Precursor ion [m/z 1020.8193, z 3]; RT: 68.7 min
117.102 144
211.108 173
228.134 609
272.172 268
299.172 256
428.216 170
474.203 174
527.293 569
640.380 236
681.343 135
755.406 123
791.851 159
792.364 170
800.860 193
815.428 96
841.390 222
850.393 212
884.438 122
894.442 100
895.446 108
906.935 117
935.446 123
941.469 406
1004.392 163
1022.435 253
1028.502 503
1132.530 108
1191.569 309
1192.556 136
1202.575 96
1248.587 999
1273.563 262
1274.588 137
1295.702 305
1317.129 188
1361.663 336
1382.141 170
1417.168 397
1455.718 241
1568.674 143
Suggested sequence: VQAEN(deam)DFGKGPEPETVIGYSGEDLPSAPR
Assignment confidence: 0.60
Runners-up: none of these (0.40)
Peak annotations: 272.172 y2+ +PR, 527.293 y5+ +PSA, 640.380 y6+ +L, 755.406 y7+ +D, 884.438 y8+ +E, 941.469 y9+ +G, 1028.502 y10+ +S, 1191.569 y11+ +Y, 1248.587 y12+ +G, 1361.663 y13+ +I, 681.343 y13++, 894.442 y17++, 1317.129 y25++, 1417.168 y27++ +AE, 228.134 b2+ +VQ, 299.172 b3+ +A, 428.216 b4+ +E, 1273.563 b12+, 800.860 b15++ +PET, 850.393 b16++ +V, 906.935 b17++ +I, 935.446 b18++ +G, 211.108 b2-NH3+, 791.851 b15-H2O++, 841.390 b16-H2O++

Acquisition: The sample was prepared from Rattus norvegicus. Experimental condition: strain: Sprague-Dawley; material: primary hippocampal neurons; extract: streptavidin pull-down of biotinylated proteins. Protein digestion was performed with trypsin. Fragmentation was carried out by HCD.